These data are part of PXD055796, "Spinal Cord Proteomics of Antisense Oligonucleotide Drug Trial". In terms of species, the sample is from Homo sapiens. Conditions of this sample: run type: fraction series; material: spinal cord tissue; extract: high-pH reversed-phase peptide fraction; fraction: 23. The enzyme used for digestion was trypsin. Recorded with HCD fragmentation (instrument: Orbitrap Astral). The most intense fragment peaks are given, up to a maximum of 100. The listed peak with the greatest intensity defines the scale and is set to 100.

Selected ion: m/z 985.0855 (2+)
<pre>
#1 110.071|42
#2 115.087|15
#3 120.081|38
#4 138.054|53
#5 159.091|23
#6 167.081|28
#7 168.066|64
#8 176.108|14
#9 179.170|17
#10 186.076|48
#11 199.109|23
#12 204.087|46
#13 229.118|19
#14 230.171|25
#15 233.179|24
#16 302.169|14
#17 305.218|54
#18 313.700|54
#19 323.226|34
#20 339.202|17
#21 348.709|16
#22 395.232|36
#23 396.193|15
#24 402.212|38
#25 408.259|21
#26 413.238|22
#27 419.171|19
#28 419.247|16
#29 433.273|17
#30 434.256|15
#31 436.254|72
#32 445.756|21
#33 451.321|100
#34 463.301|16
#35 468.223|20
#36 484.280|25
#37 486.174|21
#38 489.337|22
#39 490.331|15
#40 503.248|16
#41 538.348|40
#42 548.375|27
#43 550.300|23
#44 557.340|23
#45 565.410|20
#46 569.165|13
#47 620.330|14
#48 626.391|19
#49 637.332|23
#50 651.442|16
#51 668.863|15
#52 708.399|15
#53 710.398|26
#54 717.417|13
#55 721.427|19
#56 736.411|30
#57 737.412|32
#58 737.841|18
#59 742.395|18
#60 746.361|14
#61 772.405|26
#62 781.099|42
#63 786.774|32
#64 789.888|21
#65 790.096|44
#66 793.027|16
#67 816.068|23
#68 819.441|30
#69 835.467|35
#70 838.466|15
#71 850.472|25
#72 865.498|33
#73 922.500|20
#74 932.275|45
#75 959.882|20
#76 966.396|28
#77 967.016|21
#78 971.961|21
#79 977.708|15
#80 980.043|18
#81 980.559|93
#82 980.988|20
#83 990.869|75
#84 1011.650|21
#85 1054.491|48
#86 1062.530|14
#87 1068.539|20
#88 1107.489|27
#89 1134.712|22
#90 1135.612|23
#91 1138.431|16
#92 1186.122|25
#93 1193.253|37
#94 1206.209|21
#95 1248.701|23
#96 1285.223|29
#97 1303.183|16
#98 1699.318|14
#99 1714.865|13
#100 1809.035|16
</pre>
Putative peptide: [+304.2071]-MNSVVALDLAISK[+304.2071]
Match probability: 90%
Calculated monoisotopic mass: 1968.1575 Da
Precursor mass error: -0.5 ppm
Share of listed intensity explained: 16%
Cleavages seen: 8 of 12
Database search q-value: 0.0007
Species: Homo sapiens
Neutral mass: 1968.156 Da
Ion assignments: 451.321 is y1+, 436.254 is b1+, 305.218 is whole tag, 538.348 is y2+, 835.467 is b5+, 736.411 is b4+, 550.300 is b2+, 637.332 is b3+, 1134.712 is y8+, 408.259 is a1+, 651.442 is y3+